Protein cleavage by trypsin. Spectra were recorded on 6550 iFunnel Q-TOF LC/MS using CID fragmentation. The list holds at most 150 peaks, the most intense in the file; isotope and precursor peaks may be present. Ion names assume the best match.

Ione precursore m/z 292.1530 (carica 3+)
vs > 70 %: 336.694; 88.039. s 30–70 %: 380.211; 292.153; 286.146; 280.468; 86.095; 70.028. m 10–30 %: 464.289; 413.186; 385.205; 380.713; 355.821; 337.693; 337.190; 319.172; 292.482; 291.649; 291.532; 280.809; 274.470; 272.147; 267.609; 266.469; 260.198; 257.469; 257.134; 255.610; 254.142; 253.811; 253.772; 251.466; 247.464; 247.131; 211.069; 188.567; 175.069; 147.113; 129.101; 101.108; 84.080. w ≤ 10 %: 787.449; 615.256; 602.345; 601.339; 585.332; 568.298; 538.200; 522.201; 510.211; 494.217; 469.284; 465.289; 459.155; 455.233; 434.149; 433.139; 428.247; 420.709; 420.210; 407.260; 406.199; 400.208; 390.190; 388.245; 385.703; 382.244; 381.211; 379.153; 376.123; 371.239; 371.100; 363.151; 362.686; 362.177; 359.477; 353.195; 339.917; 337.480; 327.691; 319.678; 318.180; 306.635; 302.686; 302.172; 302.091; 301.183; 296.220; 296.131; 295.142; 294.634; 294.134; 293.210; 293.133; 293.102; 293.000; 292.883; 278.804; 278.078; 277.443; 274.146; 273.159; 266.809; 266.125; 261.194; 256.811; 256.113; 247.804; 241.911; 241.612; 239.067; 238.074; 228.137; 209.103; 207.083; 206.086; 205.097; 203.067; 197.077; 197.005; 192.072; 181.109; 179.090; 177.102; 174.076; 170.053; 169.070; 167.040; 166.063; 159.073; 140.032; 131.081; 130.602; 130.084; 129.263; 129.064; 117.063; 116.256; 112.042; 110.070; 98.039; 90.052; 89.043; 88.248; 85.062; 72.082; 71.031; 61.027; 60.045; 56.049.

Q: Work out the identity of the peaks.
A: 336.69 y6 2+ | 88.04 a1 | 292.15 parent 3+ | 380.21 y7 2+ | 86.10 immonium L/I | 286.15 parent-H2O 3+ | 147.11 y1 | 84.08 immonium K-NH3 | 253.81 y7 3+ | 175.07 a2 | 260.20 y2 | 101.11 immonium K | 380.71 y7 2+ 13C | 464.29 y4 | 203.07 b2 | 110.07 immonium H | 197.08 b4-H2O 2+ | 89.04 a1 13C | 601.34 y5 | 206.09 b4 2+ | 318.18 GFL internal | 465.29 y4 13C | 130.08 y1-NH3 | 60.05 immonium S | 407.26 y3 | 266.13 AHG internal | 602.35 y5 13C | 130.60 y2 2+ | 615.26 b6

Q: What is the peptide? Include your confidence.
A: DSAHGFLK
Confidence: 99%
Other possibilities: n/a